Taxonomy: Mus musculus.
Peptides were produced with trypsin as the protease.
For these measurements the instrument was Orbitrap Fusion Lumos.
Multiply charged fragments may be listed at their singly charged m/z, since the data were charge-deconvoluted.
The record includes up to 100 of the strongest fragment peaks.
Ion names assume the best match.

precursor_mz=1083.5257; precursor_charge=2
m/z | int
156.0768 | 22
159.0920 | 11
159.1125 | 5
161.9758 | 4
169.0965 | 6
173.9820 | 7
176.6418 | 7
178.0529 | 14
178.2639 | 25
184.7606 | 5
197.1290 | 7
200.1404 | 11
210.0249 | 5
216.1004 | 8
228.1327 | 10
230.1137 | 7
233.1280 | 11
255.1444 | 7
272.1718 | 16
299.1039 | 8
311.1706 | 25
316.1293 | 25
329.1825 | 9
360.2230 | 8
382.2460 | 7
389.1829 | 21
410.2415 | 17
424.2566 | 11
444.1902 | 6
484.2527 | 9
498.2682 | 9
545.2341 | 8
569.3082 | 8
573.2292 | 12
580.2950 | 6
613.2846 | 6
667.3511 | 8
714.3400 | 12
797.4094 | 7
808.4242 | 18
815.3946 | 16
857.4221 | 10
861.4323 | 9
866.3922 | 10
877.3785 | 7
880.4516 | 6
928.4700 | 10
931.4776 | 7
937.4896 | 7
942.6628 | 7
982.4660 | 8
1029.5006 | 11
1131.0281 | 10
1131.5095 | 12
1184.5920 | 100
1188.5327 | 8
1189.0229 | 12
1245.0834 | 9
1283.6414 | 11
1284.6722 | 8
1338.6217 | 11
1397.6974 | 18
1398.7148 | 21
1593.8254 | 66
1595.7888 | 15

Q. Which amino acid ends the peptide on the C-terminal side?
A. Histidine, written H.

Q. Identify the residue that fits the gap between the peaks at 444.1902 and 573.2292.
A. The gap comes to 129.0390. The residue that fits is glutamate (E), residue mass 129.0426.

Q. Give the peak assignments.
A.
1184.5920 y11
1593.8254 y15
316.1293 b2
311.1706 internal PVN
156.0768 y1
1397.6974 y13
410.2415 internal PVNV
815.3946 y7
573.2292 b5
714.3400 y6
159.0920 W immonium
1283.6414 y12
200.1404 internal QV-CO
928.4700 y8
228.1327 internal QV
329.1825 internal TQV
484.2527 y4
982.4660 b9
545.2341 a5
797.4094 y15++
230.1137 internal TQ
255.1444 y2
197.1290 internal PV
444.1902 b4
613.2846 y5

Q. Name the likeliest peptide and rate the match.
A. WEAGEPVNVGAQLTTETQVH
Probability: 99%

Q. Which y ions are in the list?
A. y1, y2, y4, y5, y6, y7, y8, y11, y12, y13 and y15.

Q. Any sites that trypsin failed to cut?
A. Count: 0.

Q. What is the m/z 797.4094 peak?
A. m/z 797.4094, ion y15++, the last 15 residues (PVNVGAQLTTETQVH), charge 2+.

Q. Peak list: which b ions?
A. b2, b4, b5 and b9.